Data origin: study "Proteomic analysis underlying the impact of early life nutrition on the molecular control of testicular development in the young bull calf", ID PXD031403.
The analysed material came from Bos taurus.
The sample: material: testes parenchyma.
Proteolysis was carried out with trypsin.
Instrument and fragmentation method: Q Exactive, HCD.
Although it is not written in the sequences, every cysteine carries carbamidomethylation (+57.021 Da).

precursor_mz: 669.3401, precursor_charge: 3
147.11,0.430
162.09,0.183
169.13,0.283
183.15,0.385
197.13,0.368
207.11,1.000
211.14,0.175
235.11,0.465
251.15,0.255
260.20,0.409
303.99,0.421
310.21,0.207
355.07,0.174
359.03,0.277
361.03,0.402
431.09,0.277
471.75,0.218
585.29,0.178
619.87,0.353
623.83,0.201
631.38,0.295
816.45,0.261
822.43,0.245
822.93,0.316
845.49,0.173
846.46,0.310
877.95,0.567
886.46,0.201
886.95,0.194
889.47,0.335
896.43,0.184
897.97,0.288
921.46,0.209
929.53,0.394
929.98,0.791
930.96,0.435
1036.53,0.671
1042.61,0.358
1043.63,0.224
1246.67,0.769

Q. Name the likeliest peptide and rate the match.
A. FSQM[Oxidation]LHPIFEEASNVIK
Confidence in the match: 99%
Other candidates: none

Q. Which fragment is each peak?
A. 207.11 a2, 929.98 y16²⁺, 1246.67 y11, 1036.53 y9, 877.95 y15-NH3²⁺, 235.11 b2, 147.11 y1, 260.20 y2, 183.15 PI-CO internal, 889.47 y8, 822.93 y14²⁺ 13C, 631.38 y6, 897.97 y16-CH4SO²⁺, 251.15 LH internal, 822.43 y14²⁺, 623.83 y11²⁺, 886.46 y15²⁺, 211.14 PI internal

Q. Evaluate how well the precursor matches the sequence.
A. Theoretical m/z = 669.3399, thus error = +0.3 ppm.

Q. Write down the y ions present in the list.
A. y1, y2, y6, y8, y9, y11, y14, y15 and y16.

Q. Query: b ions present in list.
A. b2.